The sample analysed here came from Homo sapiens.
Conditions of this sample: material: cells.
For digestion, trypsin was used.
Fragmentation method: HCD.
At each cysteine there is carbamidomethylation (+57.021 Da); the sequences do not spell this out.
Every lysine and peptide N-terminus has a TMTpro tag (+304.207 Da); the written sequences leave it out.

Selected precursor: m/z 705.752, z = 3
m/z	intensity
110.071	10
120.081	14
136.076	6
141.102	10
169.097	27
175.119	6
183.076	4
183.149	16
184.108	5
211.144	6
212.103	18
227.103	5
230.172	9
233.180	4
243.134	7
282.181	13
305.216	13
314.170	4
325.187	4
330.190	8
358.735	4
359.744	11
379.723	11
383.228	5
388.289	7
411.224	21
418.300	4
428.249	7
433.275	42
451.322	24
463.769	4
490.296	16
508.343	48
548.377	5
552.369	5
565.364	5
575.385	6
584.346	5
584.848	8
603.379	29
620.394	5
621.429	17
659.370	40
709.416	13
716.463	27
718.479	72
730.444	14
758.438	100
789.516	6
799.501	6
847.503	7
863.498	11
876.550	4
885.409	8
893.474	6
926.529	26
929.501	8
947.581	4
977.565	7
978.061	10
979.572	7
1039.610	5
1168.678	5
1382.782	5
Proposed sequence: QPEVPALEASAPLGK
Est. probability: 99%
Modifications: only the fixed ones
Molecular formula: C83[13C]14H161N19[15N]4O28
Matched intensity: 62%
Bonds covered: 12 of 14
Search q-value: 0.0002
From protein: Putative monooxygenase p33MONOX (KIAA1191, Q96A73)
Residues: 5-19
Taxon: Homo sapiens
Neutral mass: 2114.234 Da
Residues the ladder does not order: P2-E3, P5-A6
Identified fragments: {"y1": 451.322, "y2": 508.343, "y3": 621.429, "y4": 718.479, "y4++": 359.744, "y5": 789.516, "y6": 876.550, "y7": 947.581, "b1": 433.275, "b3": 659.370, "b4": 758.438, "b6": 926.529, "b7": 1039.610, "a4": 730.444, "internal PA-CO": 141.102, "internal PA": 169.097, "internal PL-CO": 183.149, "internal PL": 211.144, "internal PE": 227.103, "internal LE": 243.134, "internal PAL": 282.181, "internal ALE": 314.170, "internal PALE": 411.224, "whole tag": 305.216}